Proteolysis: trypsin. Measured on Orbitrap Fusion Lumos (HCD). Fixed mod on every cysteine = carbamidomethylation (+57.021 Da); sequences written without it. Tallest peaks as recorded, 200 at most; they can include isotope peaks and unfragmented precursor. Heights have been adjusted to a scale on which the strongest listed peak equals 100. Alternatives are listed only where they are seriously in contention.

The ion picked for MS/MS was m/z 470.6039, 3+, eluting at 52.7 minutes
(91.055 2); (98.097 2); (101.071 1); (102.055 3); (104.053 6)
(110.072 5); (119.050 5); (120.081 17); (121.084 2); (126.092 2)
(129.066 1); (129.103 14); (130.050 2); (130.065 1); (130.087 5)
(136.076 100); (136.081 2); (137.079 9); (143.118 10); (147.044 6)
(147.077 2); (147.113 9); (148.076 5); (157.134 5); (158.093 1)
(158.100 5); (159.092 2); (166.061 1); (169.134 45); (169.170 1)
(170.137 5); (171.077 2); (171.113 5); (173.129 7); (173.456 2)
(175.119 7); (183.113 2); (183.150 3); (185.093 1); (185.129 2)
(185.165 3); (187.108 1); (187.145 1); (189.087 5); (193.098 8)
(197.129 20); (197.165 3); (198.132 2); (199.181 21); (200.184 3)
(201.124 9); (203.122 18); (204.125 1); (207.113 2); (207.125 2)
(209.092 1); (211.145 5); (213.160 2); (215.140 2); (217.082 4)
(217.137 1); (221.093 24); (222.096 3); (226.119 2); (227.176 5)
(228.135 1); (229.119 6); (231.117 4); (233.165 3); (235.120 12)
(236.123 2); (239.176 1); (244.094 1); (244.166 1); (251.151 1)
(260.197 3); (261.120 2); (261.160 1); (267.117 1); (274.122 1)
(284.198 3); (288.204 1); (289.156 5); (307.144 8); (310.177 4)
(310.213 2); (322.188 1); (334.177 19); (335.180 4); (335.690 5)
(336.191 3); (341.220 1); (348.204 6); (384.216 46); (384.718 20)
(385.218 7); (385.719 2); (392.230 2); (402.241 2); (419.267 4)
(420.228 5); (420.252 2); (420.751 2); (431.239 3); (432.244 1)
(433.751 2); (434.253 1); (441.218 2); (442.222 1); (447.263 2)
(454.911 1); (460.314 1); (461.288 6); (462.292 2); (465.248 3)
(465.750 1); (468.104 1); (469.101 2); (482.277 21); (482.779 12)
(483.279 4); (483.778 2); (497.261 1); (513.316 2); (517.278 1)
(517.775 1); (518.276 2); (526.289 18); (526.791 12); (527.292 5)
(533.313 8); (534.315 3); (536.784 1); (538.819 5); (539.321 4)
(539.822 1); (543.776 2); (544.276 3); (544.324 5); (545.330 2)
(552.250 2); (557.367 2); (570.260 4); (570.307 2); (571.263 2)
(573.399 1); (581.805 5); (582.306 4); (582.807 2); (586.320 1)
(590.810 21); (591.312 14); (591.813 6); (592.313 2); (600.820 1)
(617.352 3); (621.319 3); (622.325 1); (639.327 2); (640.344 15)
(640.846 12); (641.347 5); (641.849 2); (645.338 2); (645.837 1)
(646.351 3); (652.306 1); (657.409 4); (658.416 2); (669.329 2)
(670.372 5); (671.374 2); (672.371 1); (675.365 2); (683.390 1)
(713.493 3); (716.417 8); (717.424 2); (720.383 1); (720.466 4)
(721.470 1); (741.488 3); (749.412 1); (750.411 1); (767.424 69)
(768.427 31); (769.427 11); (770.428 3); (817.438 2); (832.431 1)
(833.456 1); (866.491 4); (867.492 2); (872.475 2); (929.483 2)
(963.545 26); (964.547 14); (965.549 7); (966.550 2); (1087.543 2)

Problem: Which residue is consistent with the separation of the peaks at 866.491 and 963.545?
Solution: Measured gap 97.054 versus residue mass 97.053: a match to proline (P).

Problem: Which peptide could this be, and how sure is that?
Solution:
1. YGLIPVPHIICK 0.99

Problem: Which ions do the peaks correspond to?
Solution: 110.072 H immonium | 129.103 y1-H2O | 130.087 y1-NH3 | 136.076 Y immonium | 137.079 Y immonium+i | 143.118 int(GL-CO) | 147.113 y1 | 169.134 int(PV-CO) | 170.137 int(PV-CO)+i | 171.113 int(GL) | 183.150 int(IP-CO) | 193.098 a2 | 197.129 int(PV) | 198.132 int(PV)+i | 199.181 int(LI-CO) | 200.184 int(LI-CO)+i | 207.125 int(PH-CO) | 211.145 int(IP) | 221.093 b2 | 222.096 b2+i | 227.176 int(LI) | 235.120 int(PH) | 236.123 int(PH)+i | 251.151 int(HI) | 274.122 int(IC) | 284.198 int(GLI) | 307.144 y2 | 310.213 int(IPV) | 334.177 b3 | 335.180 b3+i | 335.690 y5²⁺ | 336.191 y5²⁺+i | 348.204 int(PHI) | 384.216 y6²⁺ | 384.718 y6²⁺+i | 385.218 y6²⁺+2i | 385.719 y6²⁺+3i | 419.267 a4 | 420.228 y3 | 431.239 int(PVPH) | 432.244 int(PVPH)+i | 433.751 y7²⁺ | 434.253 y7²⁺+i | 447.263 b4 | 461.288 int(PHII) | 462.292 int(PHII)+i | 482.277 y8²⁺ | 482.779 y8²⁺+i | 483.279 y8²⁺+2i | 483.778 y8²⁺+3i | 533.313 y4 | 534.315 y4+i | 538.819 y9²⁺ | 539.321 y9²⁺+i | 539.822 y9²⁺+2i | 544.324 int(PVPHI) | 545.330 int(PVPHI)+i | 621.319 int(PHIIC) | 622.325 int(PHIIC)+i | 657.409 int(PVPHII) | 658.416 int(PVPHII)+i | 670.372 y5 | 671.374 y5+i | 767.424 y6 | 768.427 y6+i | 769.427 y6+2i | 770.428 y6+3i | 866.491 y7 | 867.492 y7+i | 963.545 y8 | 964.547 y8+i | 965.549 y8+2i | 966.550 y8+3i